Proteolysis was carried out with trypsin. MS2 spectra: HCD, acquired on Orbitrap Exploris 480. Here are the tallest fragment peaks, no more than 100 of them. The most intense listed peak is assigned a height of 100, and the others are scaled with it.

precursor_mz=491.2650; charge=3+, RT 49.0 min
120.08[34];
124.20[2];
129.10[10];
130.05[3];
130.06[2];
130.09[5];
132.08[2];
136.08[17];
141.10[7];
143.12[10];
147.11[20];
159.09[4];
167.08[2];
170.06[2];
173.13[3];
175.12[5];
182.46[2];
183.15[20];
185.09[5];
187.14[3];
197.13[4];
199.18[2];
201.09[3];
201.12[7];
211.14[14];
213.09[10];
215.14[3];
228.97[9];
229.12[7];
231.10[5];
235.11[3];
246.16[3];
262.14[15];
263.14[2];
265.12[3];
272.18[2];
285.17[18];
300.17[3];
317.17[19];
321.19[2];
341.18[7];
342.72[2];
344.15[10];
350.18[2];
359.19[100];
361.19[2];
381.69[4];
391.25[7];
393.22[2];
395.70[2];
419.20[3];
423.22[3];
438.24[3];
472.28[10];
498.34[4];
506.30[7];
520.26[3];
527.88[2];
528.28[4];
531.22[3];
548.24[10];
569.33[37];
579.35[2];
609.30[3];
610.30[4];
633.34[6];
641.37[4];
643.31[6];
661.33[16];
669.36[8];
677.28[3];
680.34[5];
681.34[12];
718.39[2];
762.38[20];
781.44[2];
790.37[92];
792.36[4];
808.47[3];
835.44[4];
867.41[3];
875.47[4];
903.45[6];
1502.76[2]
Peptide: FDREIEIPLPDK (99%)
Elemental formula: C67H106N16O21
Bonds covered: 9 of 11
Neutral mass: 1470.773 Da
Assignments: y(1) 147.11 | y(2) 262.14 | y(3) 359.19 | y(4) 472.28 | y(5) 569.33 | y(5)^2 285.17 | b(3) 419.20 | b(4) 548.24 | b(5) 661.33 | b(6) 790.37 | b(7) 903.45 | y(1)-H2O 129.10 | y(1)-NH3 130.09 | y(3)-H2O 341.18 | b(4)-NH3 531.22 | a(2) 235.11 | a(5) 633.34 | a(6) 762.38 | int. IP-CO 183.15 | int. PD-CO 185.09 | int. IP 211.14 | int. PD 213.09 | int. PLPD 423.22 | int. REIE 528.28 | F immonium 120.08